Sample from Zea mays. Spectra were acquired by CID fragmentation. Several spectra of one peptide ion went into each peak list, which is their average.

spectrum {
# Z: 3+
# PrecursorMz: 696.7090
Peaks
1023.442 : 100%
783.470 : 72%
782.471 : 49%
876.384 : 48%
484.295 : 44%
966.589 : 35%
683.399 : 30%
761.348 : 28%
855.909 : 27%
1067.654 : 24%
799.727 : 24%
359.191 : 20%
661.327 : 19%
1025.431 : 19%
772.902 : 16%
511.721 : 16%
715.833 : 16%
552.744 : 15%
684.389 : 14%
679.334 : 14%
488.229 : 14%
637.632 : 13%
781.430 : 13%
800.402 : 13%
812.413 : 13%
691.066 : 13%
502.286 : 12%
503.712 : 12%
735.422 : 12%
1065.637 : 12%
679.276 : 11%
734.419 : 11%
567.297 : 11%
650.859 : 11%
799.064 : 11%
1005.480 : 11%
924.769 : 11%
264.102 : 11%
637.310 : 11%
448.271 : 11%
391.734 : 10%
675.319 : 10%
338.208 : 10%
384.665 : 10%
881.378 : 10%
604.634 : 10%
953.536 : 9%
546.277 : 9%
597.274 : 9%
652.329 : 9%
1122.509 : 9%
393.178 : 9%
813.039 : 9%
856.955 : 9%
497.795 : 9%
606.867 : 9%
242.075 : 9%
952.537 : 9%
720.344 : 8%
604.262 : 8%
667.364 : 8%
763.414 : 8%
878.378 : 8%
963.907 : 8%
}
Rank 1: KQLELAVLAVFN(deam)SWESPR
Est. probability: 0.99
Molecular formula: C96H150N24O28 | Share of listed intensity explained: 39% | Source protein: Pyruvate, phosphate dikinase 1, chloroplastic (PPDK1, P11155) | Species: Zea mays
Peak assignments: y3 359.19, y4 488.23, y6 761.35, y7 876.38, y8 1023.44, y9 1122.51, y10++ 597.27, b6 683.40, b7 782.47, b7++ 391.73, b8++ 448.27, b9 966.59, b10 1065.64, b11++ 606.87, y8-NH3++ 503.71, y9-H2O++ 552.74, b15-NH3++ 856.96